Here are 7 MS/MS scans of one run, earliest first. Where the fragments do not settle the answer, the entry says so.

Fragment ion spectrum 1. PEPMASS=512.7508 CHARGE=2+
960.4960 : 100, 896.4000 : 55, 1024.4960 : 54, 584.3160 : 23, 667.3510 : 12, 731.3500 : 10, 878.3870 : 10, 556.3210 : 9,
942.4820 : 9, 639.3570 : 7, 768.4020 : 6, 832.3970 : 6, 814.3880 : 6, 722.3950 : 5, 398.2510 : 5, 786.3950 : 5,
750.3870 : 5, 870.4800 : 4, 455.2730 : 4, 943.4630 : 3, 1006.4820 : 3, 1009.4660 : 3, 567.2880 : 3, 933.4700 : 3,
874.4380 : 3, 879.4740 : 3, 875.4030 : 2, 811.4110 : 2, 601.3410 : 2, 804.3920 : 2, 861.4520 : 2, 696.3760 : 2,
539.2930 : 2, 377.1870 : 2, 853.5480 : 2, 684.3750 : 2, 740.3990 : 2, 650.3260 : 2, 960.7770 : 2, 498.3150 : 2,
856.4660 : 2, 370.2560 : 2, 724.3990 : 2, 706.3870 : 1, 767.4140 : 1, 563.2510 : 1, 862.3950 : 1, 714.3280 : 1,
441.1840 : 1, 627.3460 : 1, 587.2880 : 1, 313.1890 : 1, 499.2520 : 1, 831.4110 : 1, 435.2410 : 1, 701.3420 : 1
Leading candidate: RLQGEM[+15.9949]M[+15.9949]K - probable
Chemical formula: C40H73N13O14S2
Calculated mass: 1023.4841 Da
Share of listed intensity explained: 36%
Observed mass: 1023.487 Da
Peaks accounted for: 370.2560 = a3, 377.1870 = y3-64, 398.2510 = b3, 441.1840 = y3, 455.2730 = b4, 556.3210 = a5, 563.2510 = y5-64, 567.2880 = b5-17, 584.3160 = b5, 667.3510 = b6-64, 714.3280 = b6-17, 731.3500 = b6, 804.3920 = y7-64, 814.3880 = b7-64, 878.3870 = b7, 1024.4960 = parent

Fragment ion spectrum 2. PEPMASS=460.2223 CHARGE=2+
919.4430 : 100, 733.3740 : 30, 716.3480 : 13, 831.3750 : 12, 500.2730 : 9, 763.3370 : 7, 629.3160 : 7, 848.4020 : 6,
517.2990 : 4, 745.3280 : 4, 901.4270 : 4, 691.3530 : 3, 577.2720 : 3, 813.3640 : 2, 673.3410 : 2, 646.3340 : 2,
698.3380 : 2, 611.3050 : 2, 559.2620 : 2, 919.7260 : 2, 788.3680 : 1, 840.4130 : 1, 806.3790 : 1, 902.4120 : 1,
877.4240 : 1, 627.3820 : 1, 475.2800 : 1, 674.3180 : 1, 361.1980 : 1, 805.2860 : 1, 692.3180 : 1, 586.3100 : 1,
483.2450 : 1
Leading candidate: ADSEWRR - confident
Chemical formula: C38H58N14O13
Calculated mass: 918.4308 Da
Share of listed intensity explained: 81%
Observed mass: 918.430 Da
Peaks accounted for: 500.2730 = y3-17, 517.2990 = y3, 559.2620 = internal SEWR, 629.3160 = y4-17, 716.3480 = y5-17, 733.3740 = y5, 745.3280 = b6, 831.3750 = y6-17, 848.4020 = y6, 919.4430 = parent

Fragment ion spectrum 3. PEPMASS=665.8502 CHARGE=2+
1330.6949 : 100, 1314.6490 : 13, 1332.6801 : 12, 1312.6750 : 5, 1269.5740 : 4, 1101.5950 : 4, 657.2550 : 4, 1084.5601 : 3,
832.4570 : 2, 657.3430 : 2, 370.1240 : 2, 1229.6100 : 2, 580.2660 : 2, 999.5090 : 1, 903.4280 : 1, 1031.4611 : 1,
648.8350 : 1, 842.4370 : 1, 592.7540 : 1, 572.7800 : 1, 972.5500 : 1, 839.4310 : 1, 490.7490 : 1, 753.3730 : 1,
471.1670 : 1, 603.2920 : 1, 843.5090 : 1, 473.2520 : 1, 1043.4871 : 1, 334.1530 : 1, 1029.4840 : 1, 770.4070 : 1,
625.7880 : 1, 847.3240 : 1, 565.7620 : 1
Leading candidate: TQEELRELANK - probable
Chemical formula: C55H95N17O21
Calculated mass: 1329.6888 Da
Share of listed intensity explained: 64%
Observed mass: 1329.686 Da
Peaks accounted for: 471.1670 = b4-17, 657.3430 = parent-17^2, 843.5090 = y7, 972.5500 = y8, 999.5090 = b8, 1084.5601 = y9-17, 1101.5950 = y9, 1330.6949 = parent

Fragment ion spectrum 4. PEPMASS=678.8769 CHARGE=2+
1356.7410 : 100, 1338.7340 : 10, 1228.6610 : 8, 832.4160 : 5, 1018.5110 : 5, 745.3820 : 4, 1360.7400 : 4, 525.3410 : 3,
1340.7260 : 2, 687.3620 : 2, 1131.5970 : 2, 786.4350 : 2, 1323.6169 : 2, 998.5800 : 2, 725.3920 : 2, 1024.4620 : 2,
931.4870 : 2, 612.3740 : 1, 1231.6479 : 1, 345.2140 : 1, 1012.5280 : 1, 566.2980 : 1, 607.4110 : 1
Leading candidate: KPLSVSPSTDGLR - confident
Chemical formula: C58H101N17O20
Calculated mass: 1355.7409 Da
Share of listed intensity explained: 81%
Observed mass: 1355.739 Da
Peaks accounted for: 525.3410 = b5, 566.2980 = y11^2, 612.3740 = b6, 745.3820 = y7, 832.4160 = y8, 931.4870 = y9, 1012.5280 = b10, 1018.5110 = y10, 1131.5970 = y11, 1228.6610 = y12, 1356.7410 = parent

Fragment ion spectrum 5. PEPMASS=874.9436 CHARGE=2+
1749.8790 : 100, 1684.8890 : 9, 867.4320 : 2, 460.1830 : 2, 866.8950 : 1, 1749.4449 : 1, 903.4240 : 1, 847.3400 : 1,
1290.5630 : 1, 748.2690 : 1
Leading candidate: TSILRPGGSEDASAM[+15.9949]LK - possible
Observed mass: 1747.873 Da
Peaks accounted for: no ion series assigned

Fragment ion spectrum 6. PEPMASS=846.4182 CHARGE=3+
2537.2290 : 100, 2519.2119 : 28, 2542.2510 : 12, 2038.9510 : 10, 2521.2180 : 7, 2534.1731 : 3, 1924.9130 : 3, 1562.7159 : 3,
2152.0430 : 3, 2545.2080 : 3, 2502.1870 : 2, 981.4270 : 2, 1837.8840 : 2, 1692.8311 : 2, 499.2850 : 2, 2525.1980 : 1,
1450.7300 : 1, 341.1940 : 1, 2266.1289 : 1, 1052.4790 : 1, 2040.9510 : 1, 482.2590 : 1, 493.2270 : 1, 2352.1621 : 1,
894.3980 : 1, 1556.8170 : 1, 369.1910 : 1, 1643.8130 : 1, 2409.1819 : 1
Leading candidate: QGSLINSFKPSGPTAASC[+57.0215]QLSSGDK - probable
Chemical formula: C106H173N31O39S
Calculated mass: 2536.2228 Da
Share of listed intensity explained: 67%
Observed mass: 2536.233 Da
Peaks accounted for: 482.2590 = b5-17, 493.2270 = y5, 499.2850 = b5, 894.3980 = y8, 981.4270 = y9, 1052.4790 = y10, 1556.8170 = b16, 1562.7159 = y16, 1837.8840 = y18, 1924.9130 = y19, 2038.9510 = y20, 2152.0430 = y21, 2352.1621 = y23, 2409.1819 = y24, 2537.2290 = parent

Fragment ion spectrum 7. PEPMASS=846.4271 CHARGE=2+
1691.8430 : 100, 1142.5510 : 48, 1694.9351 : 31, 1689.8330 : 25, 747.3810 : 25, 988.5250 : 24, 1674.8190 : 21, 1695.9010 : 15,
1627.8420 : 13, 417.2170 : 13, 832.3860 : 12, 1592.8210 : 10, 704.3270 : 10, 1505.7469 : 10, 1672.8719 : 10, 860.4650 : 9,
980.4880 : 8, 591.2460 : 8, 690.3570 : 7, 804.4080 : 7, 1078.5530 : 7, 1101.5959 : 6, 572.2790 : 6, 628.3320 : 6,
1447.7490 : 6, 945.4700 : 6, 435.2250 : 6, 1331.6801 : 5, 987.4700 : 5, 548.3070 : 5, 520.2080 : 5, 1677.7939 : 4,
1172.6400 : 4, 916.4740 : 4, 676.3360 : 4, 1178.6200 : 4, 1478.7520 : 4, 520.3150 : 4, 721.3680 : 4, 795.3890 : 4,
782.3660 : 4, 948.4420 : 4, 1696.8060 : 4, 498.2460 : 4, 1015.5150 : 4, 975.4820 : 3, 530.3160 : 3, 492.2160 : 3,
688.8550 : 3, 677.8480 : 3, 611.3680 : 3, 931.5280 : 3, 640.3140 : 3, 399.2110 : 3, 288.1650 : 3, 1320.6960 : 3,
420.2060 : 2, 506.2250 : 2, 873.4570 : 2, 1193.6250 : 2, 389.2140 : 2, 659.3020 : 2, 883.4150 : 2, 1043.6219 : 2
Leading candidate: VSEGM[+15.9949]ALQLGC[+57.0215]LELR - confident
Chemical formula: C70H122N20O24S2
Calculated mass: 1690.8382 Da
Share of listed intensity explained: 41%
Observed mass: 1690.840 Da
Peaks accounted for: 520.2080 = b5, 591.2460 = b6, 676.3360 = a7, 688.8550 = y12^2, 690.3570 = y5, 704.3270 = b7, 747.3810 = y6, 832.3860 = b8, 860.4650 = y7, 945.4700 = b9, 988.5250 = y8, 1101.5959 = y9, 1172.6400 = y10, 1505.7469 = y13, 1691.8430 = parent

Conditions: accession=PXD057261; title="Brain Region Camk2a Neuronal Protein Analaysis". Sampled organism(s): Mus musculus. Sample conditions: extract: BONCAT-labelled protein enrichment (DBCO beads). The proteins had been digested by trypsin. The measurements were made on timsTOF Pro.